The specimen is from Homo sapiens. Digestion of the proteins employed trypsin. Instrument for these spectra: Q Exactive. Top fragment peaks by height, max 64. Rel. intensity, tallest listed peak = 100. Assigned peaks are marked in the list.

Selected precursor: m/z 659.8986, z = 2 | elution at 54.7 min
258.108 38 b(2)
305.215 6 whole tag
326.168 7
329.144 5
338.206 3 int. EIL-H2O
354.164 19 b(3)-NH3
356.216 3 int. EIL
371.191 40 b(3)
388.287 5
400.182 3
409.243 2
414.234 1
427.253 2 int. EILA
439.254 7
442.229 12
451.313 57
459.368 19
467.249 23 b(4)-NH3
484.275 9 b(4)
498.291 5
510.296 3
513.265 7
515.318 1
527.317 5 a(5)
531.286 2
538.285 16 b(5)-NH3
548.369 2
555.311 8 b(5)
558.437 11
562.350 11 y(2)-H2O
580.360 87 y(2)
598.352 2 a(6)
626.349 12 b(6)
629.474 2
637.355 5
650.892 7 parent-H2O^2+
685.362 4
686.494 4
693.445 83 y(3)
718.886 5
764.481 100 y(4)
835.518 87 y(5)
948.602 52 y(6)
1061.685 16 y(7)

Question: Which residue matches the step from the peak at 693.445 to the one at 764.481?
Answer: gap=71.036; residue=alanine (A); residue mass=71.037

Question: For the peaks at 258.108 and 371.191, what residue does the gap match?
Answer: The observed gap, 113.083, agrees with the residue mass of leucine or isoleucine (L/I), 113.084.

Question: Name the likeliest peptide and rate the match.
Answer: QEILAALEK[+304.2071]
Match probability: 99%

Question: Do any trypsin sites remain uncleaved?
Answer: None.

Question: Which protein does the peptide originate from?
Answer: Prosaposin (PSAP, P07602), residues 430 to 438.

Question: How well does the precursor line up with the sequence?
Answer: By calculation the m/z is 659.8987, which means an error of -0.2 ppm.

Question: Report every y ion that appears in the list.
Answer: y2, y3, y4, y5, y6 and y7.